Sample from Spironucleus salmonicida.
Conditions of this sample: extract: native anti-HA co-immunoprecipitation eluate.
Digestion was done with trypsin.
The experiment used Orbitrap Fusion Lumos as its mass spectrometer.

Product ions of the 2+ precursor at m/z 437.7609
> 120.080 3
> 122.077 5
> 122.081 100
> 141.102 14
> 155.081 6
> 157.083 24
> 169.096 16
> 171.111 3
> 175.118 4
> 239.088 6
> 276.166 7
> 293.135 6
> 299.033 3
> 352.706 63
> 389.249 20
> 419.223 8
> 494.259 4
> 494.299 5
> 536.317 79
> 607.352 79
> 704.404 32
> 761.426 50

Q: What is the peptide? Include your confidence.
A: LGPAFLTR (99%)

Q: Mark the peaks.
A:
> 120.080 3 [immonium F]
> 122.077 5 [?]
> 122.081 100 [?]
> 141.102 14 [internal-PA-CO]
> 155.081 6 [internal-GP]
> 157.083 24 [?]
> 169.096 16 [internal-PA]
> 171.111 3 [b2+]
> 175.118 4 [y1+]
> 239.088 6 [?]
> 276.166 7 [y2+]
> 293.135 6 [?]
> 299.033 3 [?]
> 352.706 63 [y6++]
> 389.249 20 [y3+]
> 419.223 8 [?]
> 494.259 4 [?]
> 494.299 5 [?]
> 536.317 79 [y4+]
> 607.352 79 [y5+]
> 704.404 32 [y6+]
> 761.426 50 [y7+]